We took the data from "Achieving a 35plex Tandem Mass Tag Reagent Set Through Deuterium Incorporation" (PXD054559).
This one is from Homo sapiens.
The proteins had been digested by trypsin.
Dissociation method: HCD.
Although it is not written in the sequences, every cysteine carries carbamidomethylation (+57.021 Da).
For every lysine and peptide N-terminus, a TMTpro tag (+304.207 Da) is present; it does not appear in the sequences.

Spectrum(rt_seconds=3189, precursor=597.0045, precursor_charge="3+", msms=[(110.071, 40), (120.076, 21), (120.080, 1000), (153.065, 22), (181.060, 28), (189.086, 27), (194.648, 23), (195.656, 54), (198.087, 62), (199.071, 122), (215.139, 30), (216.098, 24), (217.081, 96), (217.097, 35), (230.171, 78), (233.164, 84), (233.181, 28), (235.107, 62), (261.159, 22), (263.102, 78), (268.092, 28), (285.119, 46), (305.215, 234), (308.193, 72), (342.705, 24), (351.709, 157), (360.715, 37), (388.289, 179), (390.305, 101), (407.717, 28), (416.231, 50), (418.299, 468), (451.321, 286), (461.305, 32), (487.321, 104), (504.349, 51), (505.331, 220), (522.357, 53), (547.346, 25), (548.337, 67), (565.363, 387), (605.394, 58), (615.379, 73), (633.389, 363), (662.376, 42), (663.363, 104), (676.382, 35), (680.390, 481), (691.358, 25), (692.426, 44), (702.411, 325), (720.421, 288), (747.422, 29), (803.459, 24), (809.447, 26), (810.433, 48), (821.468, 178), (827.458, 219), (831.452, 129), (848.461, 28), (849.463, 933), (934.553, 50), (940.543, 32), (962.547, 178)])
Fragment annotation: 451.32 (y1 +K), 565.36 (y2 +N), 680.39 (y3 +D), 827.46 (y4 +F), 940.54 (y5 +L), 418.30 (b1 +I), 505.33 (b2 +S), 633.39 (b3 +Q), 720.42 (b4 +S), 849.46 (b5 +E), 962.55 (b6 +L), 548.34 (y2-NH3), 662.38 (y3-H2O), 663.36 (y3-NH3), 809.45 (y4-H2O), 810.43 (y4-NH3), 487.32 (b2-H2O), 615.38 (b3-H2O), 702.41 (b4-H2O), 831.45 (b5-H2O), 390.31 (a1), 605.39 (a3), 692.43 (a4), 821.47 (a5), 934.55 (a6), 189.09 (SE-CO internal), 198.09 (SQ-H2O internal), 199.07 (SE-H2O internal), 216.10 (SQ internal), 217.08 (SE internal), 233.16 (LF-CO internal), 235.11 (FD-CO internal), 261.16 (LF internal), 263.10 (FD internal), 120.08 (immonium F), 305.22 (tag ion)
Peptide: ISQSELFDNK
P(correct): 99%
Modifications: only the fixed ones; Chemical formula: C67[13C]14H131N15[15N]4O25; Calculated monoisotopic mass: 1787.9915 Da; Mass error: +0.1 ppm; Protein: Disks large-associated protein 5 (DLGAP5, Q15398); Location: 786-795; Precursor neutral mass: 1787.992 Da; Residues whose order the peaks leave open: none